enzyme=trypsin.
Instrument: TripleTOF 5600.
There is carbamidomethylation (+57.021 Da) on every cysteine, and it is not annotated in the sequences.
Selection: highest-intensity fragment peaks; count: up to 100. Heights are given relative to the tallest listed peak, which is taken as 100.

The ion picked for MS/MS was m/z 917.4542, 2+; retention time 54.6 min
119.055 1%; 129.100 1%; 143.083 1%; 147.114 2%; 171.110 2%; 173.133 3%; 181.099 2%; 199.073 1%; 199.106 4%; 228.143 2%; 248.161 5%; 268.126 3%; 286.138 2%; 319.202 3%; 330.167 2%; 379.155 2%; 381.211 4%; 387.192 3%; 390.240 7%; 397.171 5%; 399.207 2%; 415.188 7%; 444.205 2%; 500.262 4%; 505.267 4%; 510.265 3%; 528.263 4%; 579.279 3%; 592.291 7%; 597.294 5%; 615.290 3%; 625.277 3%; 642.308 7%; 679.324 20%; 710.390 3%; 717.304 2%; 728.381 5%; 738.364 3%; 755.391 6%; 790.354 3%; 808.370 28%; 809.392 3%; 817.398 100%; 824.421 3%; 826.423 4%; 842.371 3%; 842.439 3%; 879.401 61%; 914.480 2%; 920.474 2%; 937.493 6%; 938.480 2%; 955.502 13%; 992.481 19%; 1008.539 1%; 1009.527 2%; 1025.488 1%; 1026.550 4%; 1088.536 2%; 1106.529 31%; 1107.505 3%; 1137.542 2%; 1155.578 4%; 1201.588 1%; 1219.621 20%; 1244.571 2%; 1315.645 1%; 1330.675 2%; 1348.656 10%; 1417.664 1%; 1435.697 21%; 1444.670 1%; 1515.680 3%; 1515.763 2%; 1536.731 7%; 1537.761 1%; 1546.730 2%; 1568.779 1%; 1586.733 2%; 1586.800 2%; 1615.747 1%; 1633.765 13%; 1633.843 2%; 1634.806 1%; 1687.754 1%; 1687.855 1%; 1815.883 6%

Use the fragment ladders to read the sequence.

From precursor m/z 917.4542 and charge 2+, the neutral mass comes to 1832.894 Da.

y ions read from the C-terminal end; the starting point is water plus a proton (19.018):
y1 147.114: +128.096 = K
y2 248.161: +101.047 = T
y3 319.202: +71.041 = A
y4 390.240: +71.038 = A
y5 505.267: +115.027 = D
y6 592.291: +87.024 = S
y7 679.324: +87.033 = S
y8 808.370: +129.046 = E
y9 879.401: +71.031 = A
y10 992.481: +113.080 = L/I
y11 1106.529: +114.048 = N
y12 1219.621: +113.092 = L/I
y13 1348.656: +129.035 = E
y14 1435.697: +87.041 = S
y15 1536.731: +101.034 = T
y16 1633.765: +97.034 = P
From the last y ion up to MH+: 200.14 = an unassigned stretch

In the b series, reading runs from the N-terminus and begins at a proton (1.007):
b? 615.290: +614.283 = an unassigned stretch
b? 728.381: +113.091 = L/I
b? 842.439: +114.058 = N
b? 1026.550: +184.111 = possibly A + L/I (order not shown)
b? 1155.578: +129.028 = E
b? 1444.670: +289.092 = possibly C(+57.02) + E (order not shown)
b? 1586.733: +142.063 = tentatively A + A
Difference between MH+ less water and the last b ion: 229.16 = possibly K + T (order not shown)

What the steps support is [gap 200.14]PTSELNLAESSDAATK; they leave the rest open. Leu and Ile weigh the same, so both are written L.

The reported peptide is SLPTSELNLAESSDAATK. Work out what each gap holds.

SL weighs 200.116, for the gap of 200.14.
Total: 1832.900 Da calculated, 1832.894 Da from the precursor.

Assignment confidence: 0.99
Marked peaks: 147.114 y1, 181.099 internal PT-H2O, 199.106 internal PT, 248.161 y2, 286.138 internal PTS, 319.202 y3, 330.167 internal SEL, 381.211 b4-H2O, 390.240 y4, 444.205 internal SELN, 505.267 y5, 528.263 internal PTSEL, 592.291 y6, 597.294 b6-H2O, 615.290 b6, 642.308 internal PTSELN, 679.324 y7, 728.381 b7, 790.354 y8-H2O, 808.370 y8, 817.398 y16 2+, 824.421 b8-H2O, 842.439 b8, 879.401 y9, 937.493 b9-H2O, 938.480 b9-NH3, 955.502 b9, 992.481 y10, 1008.539 b10-H2O, 1009.527 b10-NH3, 1026.550 b10, 1088.536 y11-H2O, 1106.529 y11, 1155.578 b11, 1201.588 y12-H2O, 1219.621 y12, 1348.656 y13, 1417.664 y14-H2O, 1435.697 y14, 1444.670 b14, 1536.731 y15, 1586.733 b16, 1633.765 y16